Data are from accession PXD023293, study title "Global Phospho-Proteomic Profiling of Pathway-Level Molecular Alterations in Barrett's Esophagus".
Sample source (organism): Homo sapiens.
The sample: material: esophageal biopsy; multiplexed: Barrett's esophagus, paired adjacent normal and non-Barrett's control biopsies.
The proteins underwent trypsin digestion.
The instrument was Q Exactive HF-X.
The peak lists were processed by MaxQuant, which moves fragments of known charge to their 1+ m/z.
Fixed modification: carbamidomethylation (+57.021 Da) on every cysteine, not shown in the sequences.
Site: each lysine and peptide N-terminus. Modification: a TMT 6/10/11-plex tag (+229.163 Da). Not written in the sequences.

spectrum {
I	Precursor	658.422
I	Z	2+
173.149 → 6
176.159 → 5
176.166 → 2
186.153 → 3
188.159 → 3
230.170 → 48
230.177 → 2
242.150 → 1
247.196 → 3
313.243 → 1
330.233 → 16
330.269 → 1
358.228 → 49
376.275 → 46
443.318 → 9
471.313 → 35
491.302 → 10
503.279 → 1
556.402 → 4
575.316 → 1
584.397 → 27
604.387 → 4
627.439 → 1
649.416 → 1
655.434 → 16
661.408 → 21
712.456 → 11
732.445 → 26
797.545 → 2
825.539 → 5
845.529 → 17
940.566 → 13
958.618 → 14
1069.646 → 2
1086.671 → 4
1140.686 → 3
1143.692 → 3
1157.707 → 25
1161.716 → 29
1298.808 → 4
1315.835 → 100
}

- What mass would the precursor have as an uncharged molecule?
  Result 1314.829 Da; calc: (m/z − 1.00728) × 2.

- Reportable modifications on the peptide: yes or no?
  No, there is none to report.

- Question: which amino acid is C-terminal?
  Lysine, symbol K.

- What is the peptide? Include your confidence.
  QLLAGLDK (0.99)

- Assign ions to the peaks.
  1315.835  precursor
358.228  b1
230.170  intact tag
376.275  y1
471.313  b2
584.397  b3
732.445  y5
661.408  y4
845.529  y6
330.233  a1
655.434  b4
958.618  y7
940.566  b7
712.456  b5
491.302  y2
443.318  a2
825.539  b6
604.387  y3
556.402  a3
797.545  a6
649.416  precursor-H2O(2+)
627.439  a4
242.150  int LAG

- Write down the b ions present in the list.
  b1, b2, b3, b4, b5, b6 and b7.

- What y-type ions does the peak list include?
  y1, y2, y3, y4, y5, y6 and y7.

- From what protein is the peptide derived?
  Periplakin (PPL, O60437), residues 506 to 513.